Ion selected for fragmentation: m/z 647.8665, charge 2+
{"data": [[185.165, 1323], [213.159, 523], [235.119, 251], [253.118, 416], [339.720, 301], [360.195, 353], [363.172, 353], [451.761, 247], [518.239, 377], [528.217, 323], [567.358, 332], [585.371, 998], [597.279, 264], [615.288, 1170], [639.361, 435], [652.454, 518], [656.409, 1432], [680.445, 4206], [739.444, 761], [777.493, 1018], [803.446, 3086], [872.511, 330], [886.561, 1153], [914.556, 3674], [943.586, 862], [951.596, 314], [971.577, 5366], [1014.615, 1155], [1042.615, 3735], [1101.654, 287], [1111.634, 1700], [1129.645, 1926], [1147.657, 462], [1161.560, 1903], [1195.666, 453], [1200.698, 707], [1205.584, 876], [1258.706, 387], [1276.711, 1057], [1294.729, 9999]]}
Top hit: VPRTILPHGASF (0.99)
Mods: none
Elemental formula: C60H95N17O15
Theoretical neutral mass: 1293.7194 Da
Explained intensity: 71%
Cleavages seen: 8 of 11
Source protein: Ubiquitin carboxyl-terminal hydrolase 24 (USP24, Q9UPU5)
Location: 944-955
Protein's organism: Homo sapiens
Observed mass: 1293.718 Da
Marked peaks: 235.12 [int. PH], 253.12 [y2], 518.24 [y5], 567.36 [b5], 597.28 [y6-H2O], 615.29 [y6], 652.45 [a6], 680.45 [b6], 777.49 [b7], 886.56 [a8], 914.56 [b8], 943.59 [a9], 971.58 [b9], 1014.62 [a10], 1042.62 [b10], 1101.65 [a11], 1111.63 [b11-H2O], 1129.65 [b11], 1195.67 [y11], 1294.73 [p]

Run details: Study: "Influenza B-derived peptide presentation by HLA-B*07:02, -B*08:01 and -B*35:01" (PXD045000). The sample was prepared from Homo sapiens. The sample: strain: C1R.B*07:02; material: B-lymphoblastoid cells; genotype: transfected with HLA-B*07:02; treatment: uninfected; extract: HLA class I peptides immunopurified with W6/32 antibody; fraction: pool 9. No protease digestion was performed before the peptides were measured. Instrument used: Q Exactive.